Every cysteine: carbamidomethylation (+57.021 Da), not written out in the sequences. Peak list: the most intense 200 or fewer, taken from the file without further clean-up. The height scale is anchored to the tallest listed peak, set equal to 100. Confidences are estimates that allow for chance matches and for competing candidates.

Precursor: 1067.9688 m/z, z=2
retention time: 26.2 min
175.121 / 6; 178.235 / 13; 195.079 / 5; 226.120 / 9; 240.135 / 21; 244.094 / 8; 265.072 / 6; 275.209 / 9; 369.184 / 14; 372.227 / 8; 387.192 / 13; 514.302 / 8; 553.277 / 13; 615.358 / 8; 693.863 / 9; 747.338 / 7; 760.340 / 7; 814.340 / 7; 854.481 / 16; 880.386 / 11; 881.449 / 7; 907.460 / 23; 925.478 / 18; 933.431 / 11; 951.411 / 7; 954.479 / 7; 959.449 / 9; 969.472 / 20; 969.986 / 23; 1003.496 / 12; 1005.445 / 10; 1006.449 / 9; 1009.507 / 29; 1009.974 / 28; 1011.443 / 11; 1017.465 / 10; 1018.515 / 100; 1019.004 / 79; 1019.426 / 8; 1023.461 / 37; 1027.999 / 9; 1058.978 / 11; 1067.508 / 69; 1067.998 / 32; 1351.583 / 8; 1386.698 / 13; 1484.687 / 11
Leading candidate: GNKS[+79.9663]PSPPPDGS[+79.9663]PAATPEIR (prob. 70%) / GNKSPS[+79.9663]PPPDGS[+79.9663]PAATPEIR (prob. 20%)
The site of the modification is ambiguous.
Species: Mus musculus
Fragment matches, assuming the first: y1 175.121 | y4 514.302 | y5 615.358 | y8 854.481 | y14 1484.687 | y14-H3PO4 1386.698 | y14-H3PO4^2 693.863 | b6-H3PO4 553.277 | b14-H3PO4 1351.583 | precursor-H2O^2 1058.978

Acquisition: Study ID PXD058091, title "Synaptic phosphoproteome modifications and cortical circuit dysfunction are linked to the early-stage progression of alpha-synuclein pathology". The sample material stems from Mus musculus. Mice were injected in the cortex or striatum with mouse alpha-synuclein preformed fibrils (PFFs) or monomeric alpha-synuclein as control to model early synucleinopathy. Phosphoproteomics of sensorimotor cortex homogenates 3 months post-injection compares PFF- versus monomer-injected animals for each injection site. Proteins were subjected to digestion with trypsin. MS instrument: Orbitrap Fusion Lumos | fragmentation: HCD.